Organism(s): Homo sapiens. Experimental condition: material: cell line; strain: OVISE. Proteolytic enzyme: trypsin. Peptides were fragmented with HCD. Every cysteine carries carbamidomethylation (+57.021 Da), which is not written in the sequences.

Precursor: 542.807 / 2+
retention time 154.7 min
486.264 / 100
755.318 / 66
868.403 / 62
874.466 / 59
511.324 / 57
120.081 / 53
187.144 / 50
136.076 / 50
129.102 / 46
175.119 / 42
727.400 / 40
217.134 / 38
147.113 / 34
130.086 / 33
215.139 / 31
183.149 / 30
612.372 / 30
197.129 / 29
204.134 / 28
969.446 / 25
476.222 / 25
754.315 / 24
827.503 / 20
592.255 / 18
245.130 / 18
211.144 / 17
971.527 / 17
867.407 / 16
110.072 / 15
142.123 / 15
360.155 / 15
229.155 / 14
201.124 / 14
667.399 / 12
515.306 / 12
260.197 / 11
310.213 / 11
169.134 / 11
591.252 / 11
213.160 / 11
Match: LPFDTPPIGK
How sure: firm
Mods: none
Calculated monoisotopic mass: 1083.5964 Da
Protein: Selenocysteine insertion sequence-binding protein 2-like (SECISBP2L, Q93073)
Protein's organism: Homo sapiens
Measured neutral mass: 1083.599 Da
Interpreted peaks:
- 486.264: y9++
- 874.466: y8
- 511.324: y5
- 120.081: imm F
- 129.102: y1-H2O
- 727.400: y7
- 217.134: PF-CO internal
- 147.113: y1
- 130.086: y1-NH3
- 183.149: a2
- 612.372: y6
- 204.134: y2
- 245.130: PF internal
- 211.144: b2
- 971.527: y9
- 360.155: PFD internal